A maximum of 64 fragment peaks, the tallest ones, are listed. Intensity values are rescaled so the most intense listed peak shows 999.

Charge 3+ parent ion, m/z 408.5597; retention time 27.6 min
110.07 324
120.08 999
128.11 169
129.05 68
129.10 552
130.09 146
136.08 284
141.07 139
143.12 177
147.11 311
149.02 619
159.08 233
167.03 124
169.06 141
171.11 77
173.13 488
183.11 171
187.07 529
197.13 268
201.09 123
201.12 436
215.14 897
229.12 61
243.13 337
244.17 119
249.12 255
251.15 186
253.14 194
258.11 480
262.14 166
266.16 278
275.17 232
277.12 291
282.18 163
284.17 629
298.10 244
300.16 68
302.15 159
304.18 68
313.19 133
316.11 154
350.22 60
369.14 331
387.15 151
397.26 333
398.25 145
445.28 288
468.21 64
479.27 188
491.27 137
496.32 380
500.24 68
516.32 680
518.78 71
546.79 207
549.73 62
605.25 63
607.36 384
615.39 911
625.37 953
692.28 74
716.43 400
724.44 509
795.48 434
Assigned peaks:
147.11,y1
284.17,y2
397.26,y3
496.32,y4
625.37,y5
313.19,y5^2+
724.44,y6
795.48,y7
398.25,y7^2+
491.27,y9^2+
243.13,b2
300.16,b3
500.24,b5
129.10,y1-18
130.09,y1-17
266.16,y2-18
607.36,y5-18
304.18,y5-18^2+
546.79,y10-18^2+
215.14,a2
258.11,GEA internal
298.10,EGE-18 internal
316.11,EGE internal
350.22,VIH internal
387.15,EGEA internal
479.27,EVIH internal
110.07,H immonium
Proposed peptides:
  LEGEAVEVIHK: very high, 99%
Modifications: none
Mass error: +1.2 ppm
Bonds covered: 9 of 10
Neutral mass: 1222.657 Da

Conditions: The analysed material came from Homo sapiens. The data were collected using HCD fragmentation.